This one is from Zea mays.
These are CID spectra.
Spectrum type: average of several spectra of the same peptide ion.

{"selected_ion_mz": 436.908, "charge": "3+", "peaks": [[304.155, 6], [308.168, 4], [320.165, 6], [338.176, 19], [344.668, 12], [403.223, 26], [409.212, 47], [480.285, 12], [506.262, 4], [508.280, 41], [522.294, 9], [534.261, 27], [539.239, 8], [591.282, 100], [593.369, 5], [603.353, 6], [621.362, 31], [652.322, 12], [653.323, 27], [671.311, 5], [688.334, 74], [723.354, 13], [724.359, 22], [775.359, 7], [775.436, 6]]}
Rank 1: VTHAVLPGMVER [0.99]
Formula: C57H97N17O16S
Monoisotopic mass: 1307.7020 Da
Matched intensity: 81%
Bond coverage: 8 of 11
Residues the ladder does not order: V1-H3, E11-R12
Peak annotations:
304.16	y2
403.22	y3
534.26	y4
591.28	y5
688.33	y6
344.67	y6++
338.18	b3
409.21	b4
508.28	b5
621.36	b6
775.44	b8
671.31	y6-NH3
320.17	b3-H2O
603.35	b6-H2O
480.29	a5
593.37	a6
308.17	internal HAV